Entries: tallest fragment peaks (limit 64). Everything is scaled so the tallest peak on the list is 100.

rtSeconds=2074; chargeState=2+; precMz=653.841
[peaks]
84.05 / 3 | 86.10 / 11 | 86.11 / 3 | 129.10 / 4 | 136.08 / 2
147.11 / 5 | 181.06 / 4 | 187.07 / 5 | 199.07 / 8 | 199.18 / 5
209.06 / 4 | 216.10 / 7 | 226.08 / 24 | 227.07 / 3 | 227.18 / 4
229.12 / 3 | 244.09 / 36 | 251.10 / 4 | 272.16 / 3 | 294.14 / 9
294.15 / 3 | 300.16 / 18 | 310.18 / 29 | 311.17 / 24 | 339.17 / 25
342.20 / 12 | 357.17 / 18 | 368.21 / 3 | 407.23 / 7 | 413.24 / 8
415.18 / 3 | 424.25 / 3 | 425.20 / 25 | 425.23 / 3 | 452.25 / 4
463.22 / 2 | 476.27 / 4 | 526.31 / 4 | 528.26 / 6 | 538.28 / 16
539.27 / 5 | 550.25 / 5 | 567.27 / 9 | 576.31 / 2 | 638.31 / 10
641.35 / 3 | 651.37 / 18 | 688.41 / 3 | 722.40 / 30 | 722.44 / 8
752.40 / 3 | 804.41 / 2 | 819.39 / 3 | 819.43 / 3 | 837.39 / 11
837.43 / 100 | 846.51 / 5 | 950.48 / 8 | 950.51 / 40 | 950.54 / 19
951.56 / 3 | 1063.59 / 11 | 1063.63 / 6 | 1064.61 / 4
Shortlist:
#1 ENLLDALLDYK (confidence 99%)
Modifications: none; Formula: C59H95N13O20; Monoisotopic mass: 1305.6816 Da; Share of listed intensity explained: 66%; Bond coverage: 9 of 10; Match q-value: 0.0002; Neutral mass: 1305.667 Da; Order not fixed by the main ion series: E1-N2
Annotation:
m/z 136.08: imm Y
m/z 147.11: y1+
m/z 187.07: int(DA)
m/z 216.10: a2+
m/z 226.08: b2-H2O+
m/z 227.07: b2-NH3+
m/z 244.09: b2+
m/z 300.16: int(LDA)
m/z 310.18: y2+
m/z 339.17: b3-H2O+
m/z 357.17: b3+
m/z 413.24: int(LLDA)
m/z 425.20: y3+
m/z 452.25: b4-H2O+
m/z 538.28: y4+
m/z 567.27: b5-H2O+
m/z 638.31: b6-H2O+
m/z 651.37: y5+
m/z 722.40: y6+
m/z 819.43: y7-H2O+
m/z 837.43: y7+
m/z 950.51: y8+
m/z 1063.59: y9+

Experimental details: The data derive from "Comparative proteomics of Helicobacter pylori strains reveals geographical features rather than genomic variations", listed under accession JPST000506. Recorded for this sample: organism: Helicobacter pylori. Enzymatic digestion was performed using trypsin.